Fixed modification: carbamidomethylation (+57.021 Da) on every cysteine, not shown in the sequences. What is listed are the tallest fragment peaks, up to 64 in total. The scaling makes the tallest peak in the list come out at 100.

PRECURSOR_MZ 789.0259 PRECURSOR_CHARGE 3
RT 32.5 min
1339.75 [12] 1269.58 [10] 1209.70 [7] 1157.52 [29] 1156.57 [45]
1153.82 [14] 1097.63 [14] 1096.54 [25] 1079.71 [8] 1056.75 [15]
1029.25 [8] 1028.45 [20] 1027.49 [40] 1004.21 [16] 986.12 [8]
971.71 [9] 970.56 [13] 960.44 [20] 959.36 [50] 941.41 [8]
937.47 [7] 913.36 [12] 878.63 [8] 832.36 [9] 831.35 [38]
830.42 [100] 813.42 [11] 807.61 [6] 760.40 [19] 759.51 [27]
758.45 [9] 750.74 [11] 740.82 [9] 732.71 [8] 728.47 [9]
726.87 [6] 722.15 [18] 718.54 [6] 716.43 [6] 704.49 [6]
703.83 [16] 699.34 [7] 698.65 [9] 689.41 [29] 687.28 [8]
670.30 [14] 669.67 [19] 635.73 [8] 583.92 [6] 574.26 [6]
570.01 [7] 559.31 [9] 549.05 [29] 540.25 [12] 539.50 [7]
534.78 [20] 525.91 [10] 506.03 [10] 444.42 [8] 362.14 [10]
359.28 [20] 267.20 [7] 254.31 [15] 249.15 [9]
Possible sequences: {"RPFWQDEHIEGGHSNTDRPS": 0.99}
Modifications: none | Formula: C101H145N33O34 | Theoretical neutral mass: 2364.0632 Da | Error: -3.1 ppm | Matched intensity: 66% | Bond coverage: 10 of 19 | Taxon: Sus scrofa | Neutral mass: 2364.056 Da | Stretches of unproven order: R1-P2, F3-D6, H13-S14, N15-D17, R18-S20
Explained peaks:
1339.75 [12] [?] 1269.58 [10] [y12] 1209.70 [7] [b9] 1157.52 [29] [y11 13C] 1156.57 [45] [y11]
1153.82 [14] [?] 1097.63 [14] [b8 13C] 1096.54 [25] [b8] 1079.71 [8] [?] 1056.75 [15] [y18²⁺]
1029.25 [8] [?] 1028.45 [20] [y10 13C] 1027.49 [40] [y10] 1004.21 [16] [b17²⁺] 986.12 [8] [?]
971.71 [9] [y9 13C] 970.56 [13] [y9] 960.44 [20] [b7 13C] 959.36 [50] [b7] 941.41 [8] [b7-H2O]
937.47 [7] [b16-H2O²⁺] 913.36 [12] [y8] 878.63 [8] [?] 832.36 [9] [?] 831.35 [38] [b6 13C]
830.42 [100] [b6] 813.42 [11] [b6-NH3] 807.61 [6] [?] 760.40 [19] [?] 759.51 [27] [?]
758.45 [9] [y7-H2O] 750.74 [11] [?] 740.82 [9] [?] 732.71 [8] [?] 728.47 [9] [?]
726.87 [6] [b12²⁺] 722.15 [18] [?] 718.54 [6] [?] 716.43 [6] [?] 704.49 [6] [?]
703.83 [16] [y13²⁺] 699.34 [7] [?] 698.65 [9] [b11²⁺] 689.41 [29] [y6] 687.28 [8] [?]
670.30 [14] [?] 669.67 [19] [b17³⁺ or b10²⁺] 635.73 [8] [y12²⁺] 583.92 [6] [?] 574.26 [6] [?]
570.01 [7] [y11-H2O²⁺] 559.31 [9] [?] 549.05 [29] [b8²⁺] 540.25 [12] [?] 539.50 [7] [?]
534.78 [20] [?] 525.91 [10] [?] 506.03 [10] [?] 444.42 [8] [?] 362.14 [10] [?]
359.28 [20] [y3] 267.20 [7] [?] 254.31 [15] [b2] 249.15 [9] [?]

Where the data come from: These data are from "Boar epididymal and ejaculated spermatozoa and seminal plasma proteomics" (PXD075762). Sampled organism(s): Sus scrofa domesticus. Conditions of this sample: strain: Pietrain; material: epididymal spermatozoa; health: mature fertile; fraction: gel band 18; extract: SDS extraction, SDS-PAGE in-gel tryptic digest. The protease used was trypsin. Acquisition details: instrument LTQ Orbitrap Velos, fragmentation CID. MS2 resolution: low (0.5 m/z tolerance).